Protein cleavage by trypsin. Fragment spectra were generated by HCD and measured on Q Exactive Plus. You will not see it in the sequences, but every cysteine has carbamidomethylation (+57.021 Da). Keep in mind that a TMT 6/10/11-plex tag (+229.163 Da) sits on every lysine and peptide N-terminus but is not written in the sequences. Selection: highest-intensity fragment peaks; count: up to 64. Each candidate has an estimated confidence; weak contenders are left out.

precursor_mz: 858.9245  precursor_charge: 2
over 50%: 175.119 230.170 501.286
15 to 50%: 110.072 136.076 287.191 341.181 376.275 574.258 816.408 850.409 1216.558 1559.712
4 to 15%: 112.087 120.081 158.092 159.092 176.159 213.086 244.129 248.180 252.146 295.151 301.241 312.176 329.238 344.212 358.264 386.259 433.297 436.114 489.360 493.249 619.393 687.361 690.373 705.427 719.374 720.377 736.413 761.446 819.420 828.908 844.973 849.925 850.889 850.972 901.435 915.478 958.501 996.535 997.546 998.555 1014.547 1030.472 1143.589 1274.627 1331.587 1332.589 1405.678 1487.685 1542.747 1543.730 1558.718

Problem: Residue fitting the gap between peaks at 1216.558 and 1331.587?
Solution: A difference of 115.029 is observed; it matches aspartate (D), residue mass 115.027.

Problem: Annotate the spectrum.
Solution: y1 (175.119); y2 (312.176); y4 (574.258); y7 (901.435); y8 (1030.472); y9 (1216.558); y10 (1331.587); b1 (287.191); b2 (386.259); b3 (501.286); b4 (687.361); b5 (816.408); b6 (915.478); b7 (1014.547); b8 (1143.589); b9 (1274.627); b10 (1405.678); y1-NH3 (158.092); y2-NH3 (295.151); b7-H2O (996.535); a2 (358.264); parent-H2O++ (849.925); parent-NH3++ (850.409); H immonium (110.072); R-NH3 immonium (112.087); W immonium (159.092); tag ion (230.170); y10 isotope (1332.589)

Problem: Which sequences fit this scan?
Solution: GVDWEVVEMMHR (almost certain)

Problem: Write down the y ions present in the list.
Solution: y1, y2, y4, y7, y8, y9 and y10.